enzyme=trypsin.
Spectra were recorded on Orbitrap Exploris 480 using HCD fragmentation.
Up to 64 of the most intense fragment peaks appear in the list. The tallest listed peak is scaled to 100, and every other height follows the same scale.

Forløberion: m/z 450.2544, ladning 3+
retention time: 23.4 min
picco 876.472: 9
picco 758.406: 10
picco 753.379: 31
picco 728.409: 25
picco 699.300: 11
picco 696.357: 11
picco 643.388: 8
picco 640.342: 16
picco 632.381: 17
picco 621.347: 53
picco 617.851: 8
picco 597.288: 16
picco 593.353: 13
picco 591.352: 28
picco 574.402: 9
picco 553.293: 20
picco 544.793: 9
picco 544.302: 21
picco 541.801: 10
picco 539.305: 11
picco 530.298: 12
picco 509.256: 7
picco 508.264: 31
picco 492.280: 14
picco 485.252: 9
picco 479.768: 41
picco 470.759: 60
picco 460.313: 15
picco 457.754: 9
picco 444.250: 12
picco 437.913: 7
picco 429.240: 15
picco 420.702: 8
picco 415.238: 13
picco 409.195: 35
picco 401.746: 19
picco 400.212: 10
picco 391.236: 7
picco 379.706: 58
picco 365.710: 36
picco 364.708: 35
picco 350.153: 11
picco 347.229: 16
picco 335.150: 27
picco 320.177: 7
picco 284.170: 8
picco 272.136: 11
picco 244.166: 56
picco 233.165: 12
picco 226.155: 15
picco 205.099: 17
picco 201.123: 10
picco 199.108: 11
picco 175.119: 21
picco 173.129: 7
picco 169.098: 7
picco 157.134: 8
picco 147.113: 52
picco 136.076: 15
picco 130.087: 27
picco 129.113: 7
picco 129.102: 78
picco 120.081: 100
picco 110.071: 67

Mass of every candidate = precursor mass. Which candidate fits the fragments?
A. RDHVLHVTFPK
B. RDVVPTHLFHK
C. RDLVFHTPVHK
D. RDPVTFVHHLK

RDHVLHVTFPK (A). Matches among the b and y ions: 17 for A, 4 for B, 4 for C and 3 for D.

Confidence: 0.99
Fragment annotation:
147.11  y1
244.17  y2
391.24  y3
492.28  y4
591.35  y5
728.41  y6
364.71  y6++
272.14  b2
409.20  b3
205.10  b3++
508.26  b4
621.35  b5
758.41  b6
379.71  b6++
429.24  b7++
479.77  b8++
553.29  b9++
129.10  y1-H2O
130.09  y1-NH3
226.16  y2-H2O
470.76  b8-H2O++
544.79  b9-NH3++
129.11  a1
593.35  a5
444.25  p-H2O+++
173.13  internal VT-CO
201.12  internal VT
485.25  internal HVTF
110.07  immonium H
120.08  immonium F